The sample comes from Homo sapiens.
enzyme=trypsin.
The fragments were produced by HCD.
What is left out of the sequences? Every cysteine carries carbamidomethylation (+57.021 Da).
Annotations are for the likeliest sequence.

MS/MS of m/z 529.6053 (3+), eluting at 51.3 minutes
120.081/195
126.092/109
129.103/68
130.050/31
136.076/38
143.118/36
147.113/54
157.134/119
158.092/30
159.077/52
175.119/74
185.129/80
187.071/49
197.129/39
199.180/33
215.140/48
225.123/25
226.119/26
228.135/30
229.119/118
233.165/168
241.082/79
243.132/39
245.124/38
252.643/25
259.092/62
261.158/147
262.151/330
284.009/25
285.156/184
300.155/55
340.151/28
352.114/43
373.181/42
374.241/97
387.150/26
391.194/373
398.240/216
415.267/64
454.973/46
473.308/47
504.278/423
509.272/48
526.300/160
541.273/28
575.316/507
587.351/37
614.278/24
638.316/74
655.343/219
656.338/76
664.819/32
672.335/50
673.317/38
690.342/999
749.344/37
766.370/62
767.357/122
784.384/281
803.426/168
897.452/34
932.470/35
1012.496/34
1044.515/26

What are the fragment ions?
175.119: y1 +R
262.151: y2 +S
391.194: y3 +E
504.278: y4 +L
252.643: y4^2
575.316: y5 +A
690.342: y6 +D
803.426: y7 +I
932.470: y8 +E
285.156: b2 +(+42.01)-KN
398.240: b3 +L
526.300: b4 +Q
655.343: b5 +E
784.384: b6 +E
1012.496: b8 +ID
158.092: y1-NH3
245.124: y2-NH3
373.181: y3-H2O
672.335: y6-H2O
673.317: y6-NH3
509.272: b4-NH3
638.316: b5-NH3
766.370: b6-H2O
767.357: b6-NH3
143.118: a1
157.134: internal AL-CO
159.077: internal DA-CO
185.129: internal AL
187.071: internal DA
215.140: internal EI-CO
225.123: internal EI-H2O
228.135: internal NL
229.119: internal ID
241.082: internal EE-H2O
243.132: internal EI
259.092: internal EE
300.155: internal IDA
387.150: internal QEE

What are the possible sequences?
(+42.01)-KNLQEEIDALESR (confident, 99%)

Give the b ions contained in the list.
b2, b3, b4, b5, b6 and b8.